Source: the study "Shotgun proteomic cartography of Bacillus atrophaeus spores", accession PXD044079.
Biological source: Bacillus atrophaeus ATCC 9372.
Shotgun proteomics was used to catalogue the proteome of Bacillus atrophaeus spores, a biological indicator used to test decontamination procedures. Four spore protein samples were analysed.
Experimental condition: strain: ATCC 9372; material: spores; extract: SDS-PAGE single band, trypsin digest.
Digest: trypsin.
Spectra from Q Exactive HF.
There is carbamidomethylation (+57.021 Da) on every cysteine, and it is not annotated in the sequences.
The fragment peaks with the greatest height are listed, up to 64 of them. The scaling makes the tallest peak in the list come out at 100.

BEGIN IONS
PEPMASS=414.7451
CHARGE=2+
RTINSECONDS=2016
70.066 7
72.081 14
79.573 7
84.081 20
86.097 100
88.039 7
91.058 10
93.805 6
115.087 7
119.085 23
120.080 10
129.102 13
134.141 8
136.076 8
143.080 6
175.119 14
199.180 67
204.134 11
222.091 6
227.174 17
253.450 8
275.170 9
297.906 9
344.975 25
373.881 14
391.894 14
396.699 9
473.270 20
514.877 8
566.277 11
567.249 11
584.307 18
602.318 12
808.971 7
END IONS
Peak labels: 86.10 -> Imm-L/I | 199.18 -> a2 | 84.08 -> Imm-K-NH3 | 473.27 -> y5 | 584.31 -> y6-H2O | 227.17 -> b2 | 129.10 -> y1-H2O | 204.13 -> y2 | 275.17 -> y3 | 70.07 -> Imm-P
Best candidate: LIEPTAGK (near certain, 98%)
Chemical formula: C37H65N9O12; Calculated monoisotopic mass: 827.4753 Da; Backbone bonds with an ion: 4 of 7; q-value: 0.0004; Taxon: Bacillus atrophaeus